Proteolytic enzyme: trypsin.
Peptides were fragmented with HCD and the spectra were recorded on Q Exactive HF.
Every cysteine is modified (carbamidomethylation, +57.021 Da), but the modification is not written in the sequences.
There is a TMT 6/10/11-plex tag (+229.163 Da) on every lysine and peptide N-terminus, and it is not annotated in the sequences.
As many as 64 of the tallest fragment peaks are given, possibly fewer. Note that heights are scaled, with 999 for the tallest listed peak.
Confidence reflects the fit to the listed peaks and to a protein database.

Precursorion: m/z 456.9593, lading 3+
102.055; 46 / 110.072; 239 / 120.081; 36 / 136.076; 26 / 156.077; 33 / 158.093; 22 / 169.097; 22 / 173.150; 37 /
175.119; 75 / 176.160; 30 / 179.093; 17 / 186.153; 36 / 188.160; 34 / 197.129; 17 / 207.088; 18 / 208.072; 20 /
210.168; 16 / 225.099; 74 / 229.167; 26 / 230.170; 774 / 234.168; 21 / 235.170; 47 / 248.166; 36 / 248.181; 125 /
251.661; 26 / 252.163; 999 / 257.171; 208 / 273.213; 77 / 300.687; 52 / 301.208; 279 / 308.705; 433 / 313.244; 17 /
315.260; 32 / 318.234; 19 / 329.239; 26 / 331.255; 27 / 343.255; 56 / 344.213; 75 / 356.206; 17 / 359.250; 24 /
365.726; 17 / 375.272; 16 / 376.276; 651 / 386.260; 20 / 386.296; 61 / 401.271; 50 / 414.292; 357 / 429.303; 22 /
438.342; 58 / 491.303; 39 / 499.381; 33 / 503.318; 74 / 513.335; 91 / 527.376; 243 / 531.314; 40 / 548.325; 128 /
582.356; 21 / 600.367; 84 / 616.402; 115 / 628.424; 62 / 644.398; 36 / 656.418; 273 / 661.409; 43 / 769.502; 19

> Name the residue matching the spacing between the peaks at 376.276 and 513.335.
With a residue mass of 137.059, histidine (H) matches the gap of 137.059.

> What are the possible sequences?
ALLEVTHK (0.95)

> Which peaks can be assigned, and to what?
376.276 [y1 +K] | 513.335 [y2 +H] | 257.171 [y2 2+] | 301.208 [b1 +A] | 414.292 [b2 +L] | 527.376 [b3 +L] | 656.418 [b4 +E] | 359.250 [y1-NH3] | 273.213 [a1] | 386.296 [a2] | 499.381 [a3] | 628.424 [a4] | 102.055 [imm. E] | 110.072 [imm. H] | 230.170 [tag ion]

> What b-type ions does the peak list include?
b1, b2, b3 and b4.

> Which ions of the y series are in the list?
y1 and y2.